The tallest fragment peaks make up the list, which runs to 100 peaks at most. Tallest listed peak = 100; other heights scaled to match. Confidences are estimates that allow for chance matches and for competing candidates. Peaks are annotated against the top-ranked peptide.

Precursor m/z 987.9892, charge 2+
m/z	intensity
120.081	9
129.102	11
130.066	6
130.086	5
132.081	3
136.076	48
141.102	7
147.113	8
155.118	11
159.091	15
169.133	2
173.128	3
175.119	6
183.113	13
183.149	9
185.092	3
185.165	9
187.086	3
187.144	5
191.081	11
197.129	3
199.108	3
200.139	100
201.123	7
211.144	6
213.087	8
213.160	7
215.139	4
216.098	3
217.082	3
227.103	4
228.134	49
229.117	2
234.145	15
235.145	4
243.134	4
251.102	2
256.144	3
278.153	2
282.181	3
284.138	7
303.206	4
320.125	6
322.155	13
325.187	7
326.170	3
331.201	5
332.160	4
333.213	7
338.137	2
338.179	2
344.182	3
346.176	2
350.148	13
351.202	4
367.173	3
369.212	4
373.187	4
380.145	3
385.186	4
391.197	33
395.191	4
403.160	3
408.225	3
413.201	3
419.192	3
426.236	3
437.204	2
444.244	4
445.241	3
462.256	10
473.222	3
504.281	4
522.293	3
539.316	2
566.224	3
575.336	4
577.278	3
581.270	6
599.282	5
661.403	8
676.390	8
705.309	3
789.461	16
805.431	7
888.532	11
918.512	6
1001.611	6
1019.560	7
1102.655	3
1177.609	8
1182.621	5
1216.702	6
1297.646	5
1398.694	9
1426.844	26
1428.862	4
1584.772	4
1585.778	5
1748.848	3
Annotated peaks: 129.102 is y1-H2O, 130.086 is y1-NH3, 136.076 is Imm-Y, 147.113 is y1, 159.091 is Imm-W, 187.144 is int. TL-CO, 197.129 is int. TL-H2O, 200.139 is a2, 201.123 is int. EV-CO, 215.139 is int. TL, 217.082 is int. TD, 228.134 is b2, 229.117 is int. EV, 234.145 is y2, 243.134 is int. LE, 322.155 is int. YW-CO, 326.170 is int. TLE-H2O, 333.213 is y3, 344.182 is int. TLE, 350.148 is int. YW, 373.187 is b3-H2O, 380.145 is int. TDY, 391.197 is b3, 403.160 is int. WTD, 444.244 is y4-H2O, 462.256 is y4, 473.222 is int. ETIE, 566.224 is int. YWTD, 575.336 is y5, 577.278 is b4, 676.390 is y6, 805.431 is y7, 918.512 is y8, 1019.560 is y9, 1182.621 is y10, 1297.646 is y11, 1398.694 is y12, 1584.772 is y13, 1585.778 is y13 M+1
Peptide call: NIYWTDYTLETIEVSK, probability 99%
Mods: none | Formula: C91H135N19O30 | Theoretical neutral mass: 1973.9622 Da | Mass error: +0.8 ppm | Share of listed intensity explained: 57% | Protein: Low-density lipoprotein receptor-related protein 2 (Lrp2, A2ARV4) | Protein positions: 1523-1538 | Species: Mus musculus | Observed mass: 1973.964 Da | Order not fixed by the main ion series: N1-I2
Probably co-isolated: VLSSYPINTLVGAPIIYR [z=2] - 175.119 is y1, 213.160 is b2, 338.179 is y2, 661.403 is y5, 789.461 is y7, 888.532 is y8, 1001.611 is y9, 1102.655 is y10, 1216.702 is y11, 1426.844 is y13

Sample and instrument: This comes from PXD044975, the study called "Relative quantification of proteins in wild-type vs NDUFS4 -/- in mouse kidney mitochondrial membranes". Sample species: Mus musculus. Recorded for this sample: material: kidney mitochondrial membranes; genotype: wild type; health: healthy; time: age 4-5 weeks. Protein cleavage by trypsin. Which instrument and fragmentation? Q Exactive HF and HCD.